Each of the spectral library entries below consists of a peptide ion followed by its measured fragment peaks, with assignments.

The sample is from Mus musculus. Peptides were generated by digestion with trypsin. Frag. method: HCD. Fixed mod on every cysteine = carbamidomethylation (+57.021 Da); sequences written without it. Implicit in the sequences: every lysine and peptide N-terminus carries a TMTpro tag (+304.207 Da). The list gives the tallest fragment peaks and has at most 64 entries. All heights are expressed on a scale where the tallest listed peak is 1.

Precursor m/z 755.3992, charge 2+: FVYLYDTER
- 120.081[0.03] "immonium F"
- 136.076[0.20] "immonium Y"
- 149.852[0.04]
- 149.963[0.04]
- 150.521[0.04]
- 158.093[0.08] "y(1)-17"
- 175.119[0.49] "y(1)"
- 203.103[0.03] "internal-TE-28"
- 230.170[0.09]
- 231.098[0.05] "internal-TE"
- 233.180[0.03]
- 249.160[0.03] "internal-YL-28"
- 269.125[0.04]
- 277.155[0.03] "internal-YL"
- 279.098[0.03] "internal-YD"
- 287.135[0.04] "y(2)-17"
- 304.162[0.05] "y(2)"
- 305.214[0.07] "whole tag"
- 361.183[0.05]
- 388.183[0.05] "y(3)-17"
- 405.210[0.84] "y(3)"
- 424.289[0.10] "a(1)"
- 451.320[0.03]
- 452.284[0.29] "b(1)"
- 503.210[0.06] "y(4)-17"
- 520.237[0.06] "y(4)"
- 523.357[0.02] "a(2)"
- 551.352[0.23] "b(2)"
- 666.274[0.03] "y(5)-17"
- 683.299[0.06] "y(5)"
- 686.419[0.03] "a(3)"
- 714.416[0.30] "b(3)"
- 733.386[0.04]
- 746.393[0.05] "prec-18^2"
- 796.383[0.08] "y(6)"
- 799.507[0.03] "a(4)"
- 827.500[0.29] "b(4)"
- 959.447[0.19] "y(7)"
- 990.563[0.09] "b(5)"
- 1058.516[0.22] "y(8)"
- 1105.590[0.34] "b(6)"
- 1205.585[0.09]
- 1206.626[0.02] "b(7)"
- 1262.612[0.02]
- 1277.617[0.07]
- 1280.631[0.14]
- 1330.640[0.04]
- 1331.634[0.10]
- 1334.650[0.03]
- 1335.670[0.09] "b(8)"
- 1336.653[0.05]
- 1337.653[0.07]
- 1347.661[0.33]
- 1348.658[0.88]
- 1349.657[1.00]
- 1352.668[0.50]
- 1353.672[0.64]
- 1354.675[0.85]
- 1375.655[0.02]
- 1376.652[0.04]
- 1377.651[0.04]
- 1380.669[0.04]
- 1381.663[0.06]
- 1383.674[0.04]
ID confidence: 99%